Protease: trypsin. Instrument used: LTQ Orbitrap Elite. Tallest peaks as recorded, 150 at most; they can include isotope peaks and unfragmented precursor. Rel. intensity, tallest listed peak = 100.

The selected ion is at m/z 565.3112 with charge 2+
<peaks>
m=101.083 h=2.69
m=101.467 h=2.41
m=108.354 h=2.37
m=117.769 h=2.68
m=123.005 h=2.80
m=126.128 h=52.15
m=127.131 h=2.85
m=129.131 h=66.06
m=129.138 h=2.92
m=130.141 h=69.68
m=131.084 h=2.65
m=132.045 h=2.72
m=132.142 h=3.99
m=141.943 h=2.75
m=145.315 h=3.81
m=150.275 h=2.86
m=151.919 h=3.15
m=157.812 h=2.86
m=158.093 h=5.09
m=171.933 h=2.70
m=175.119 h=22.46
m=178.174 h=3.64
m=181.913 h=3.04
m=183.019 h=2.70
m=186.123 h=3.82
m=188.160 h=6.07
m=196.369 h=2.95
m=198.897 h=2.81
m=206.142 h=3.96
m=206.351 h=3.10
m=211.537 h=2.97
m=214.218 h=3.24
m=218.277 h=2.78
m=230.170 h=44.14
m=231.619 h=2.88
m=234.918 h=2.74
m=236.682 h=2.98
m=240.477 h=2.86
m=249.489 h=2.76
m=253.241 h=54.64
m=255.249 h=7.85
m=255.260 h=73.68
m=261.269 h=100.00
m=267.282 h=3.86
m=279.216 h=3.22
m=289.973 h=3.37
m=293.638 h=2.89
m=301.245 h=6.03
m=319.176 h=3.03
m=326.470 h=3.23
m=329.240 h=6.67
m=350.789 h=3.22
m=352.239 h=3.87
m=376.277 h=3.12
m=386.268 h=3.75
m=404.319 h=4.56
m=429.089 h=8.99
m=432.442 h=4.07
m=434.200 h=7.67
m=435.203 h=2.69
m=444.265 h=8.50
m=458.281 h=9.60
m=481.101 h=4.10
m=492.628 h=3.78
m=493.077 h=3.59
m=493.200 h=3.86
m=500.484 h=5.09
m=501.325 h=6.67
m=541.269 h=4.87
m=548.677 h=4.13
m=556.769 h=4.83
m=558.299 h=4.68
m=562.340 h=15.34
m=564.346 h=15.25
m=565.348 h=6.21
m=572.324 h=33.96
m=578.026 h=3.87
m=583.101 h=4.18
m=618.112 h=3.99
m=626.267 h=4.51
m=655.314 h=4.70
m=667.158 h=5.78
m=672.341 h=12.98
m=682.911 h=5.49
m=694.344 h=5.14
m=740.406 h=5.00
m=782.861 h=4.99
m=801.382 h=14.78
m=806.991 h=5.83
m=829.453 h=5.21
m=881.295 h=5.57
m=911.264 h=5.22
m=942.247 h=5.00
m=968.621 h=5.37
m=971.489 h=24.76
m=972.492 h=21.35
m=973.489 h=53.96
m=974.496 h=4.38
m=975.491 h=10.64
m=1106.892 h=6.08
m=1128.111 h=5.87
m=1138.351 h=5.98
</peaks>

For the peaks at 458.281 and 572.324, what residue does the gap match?
That is a gap of 114.043, so it matches asparagine (N) (residue mass 114.043).

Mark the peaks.
y1 +R 175.119
y5 558.299
y6 +N 672.341
y7 +E 801.382
b1 +[TMT6plex]-V 329.240
b2 +E 458.281
b3 +N 572.324
b5 +PA 740.406
y1-NH3 158.093
y5-NH3 541.269
y6-NH3 655.314
a1 301.245
whole tag 230.170
reporter 126.128
reporter 127.131
reporter 129.131
reporter 129.138
reporter 130.141

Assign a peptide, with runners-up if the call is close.
#1 [TMT6plex]-VENPASQR [95%]